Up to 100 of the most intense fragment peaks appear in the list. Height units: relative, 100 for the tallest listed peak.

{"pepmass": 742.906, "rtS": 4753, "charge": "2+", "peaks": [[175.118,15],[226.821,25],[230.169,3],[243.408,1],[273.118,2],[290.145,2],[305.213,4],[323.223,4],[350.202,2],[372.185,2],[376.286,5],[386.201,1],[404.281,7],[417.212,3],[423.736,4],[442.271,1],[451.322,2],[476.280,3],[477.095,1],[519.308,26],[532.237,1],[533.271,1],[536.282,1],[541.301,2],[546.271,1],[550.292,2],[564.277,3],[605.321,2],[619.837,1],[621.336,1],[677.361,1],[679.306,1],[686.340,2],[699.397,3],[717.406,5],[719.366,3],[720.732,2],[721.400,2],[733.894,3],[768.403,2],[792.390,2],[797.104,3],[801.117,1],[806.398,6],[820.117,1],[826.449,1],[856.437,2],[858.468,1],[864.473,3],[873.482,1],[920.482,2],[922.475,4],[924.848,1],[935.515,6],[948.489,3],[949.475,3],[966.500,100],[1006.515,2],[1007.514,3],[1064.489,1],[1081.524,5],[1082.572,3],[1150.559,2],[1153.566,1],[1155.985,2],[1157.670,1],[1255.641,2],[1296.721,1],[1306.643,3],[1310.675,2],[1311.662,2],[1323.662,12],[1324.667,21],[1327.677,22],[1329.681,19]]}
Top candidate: [TMTpro]-VDPTFAFIDR
Certainty: near certain, 99%
Calculated mass: 1483.7996 Da
Matched intensity: 53%
Bond coverage: 8 of 9
Protein's organism: Bdellovibrio bacteriovorus
Neutral mass: 1483.797 Da
Fragment ions: {"y(1)": 175.118, "y(2)-NH3": 273.118, "y(2)": 290.145, "cleaved tag": 305.213, "a(1)": 376.286, "y(3)-NH3": 386.201, "b(1)": 404.281, "int. PTFA": 417.212, "b(2)": 519.308, "y(4)-NH3": 533.271, "y(4)": 550.292, "int. PTFAF": 564.277, "y(5)": 621.336, "int. PTFAFI": 677.361, "b(4)-H2O": 699.397, "b(4)": 717.406, "precursor-H2O++": 733.894, "y(6)": 768.403, "b(5)": 864.473, "b(6)": 935.515, "y(8)-H2O": 948.489, "y(8)-NH3": 949.475, "y(8)": 966.500, "y(9)-NH3": 1064.489, "y(9)": 1081.524, "b(7)": 1082.572, "b(9)": 1310.675}

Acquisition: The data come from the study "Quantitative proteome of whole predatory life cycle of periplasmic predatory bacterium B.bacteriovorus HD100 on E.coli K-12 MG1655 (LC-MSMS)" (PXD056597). Origin (species): Bdellovibrio bacteriovorus HD100. The sample: strain: HD100 and K-12 MG1655; material: cell pellet; genotype: wild type; medium: Ca/HEPES buffer. Proteins were cut into peptides with trypsin. Mass spectrometer: Orbitrap Fusion Lumos.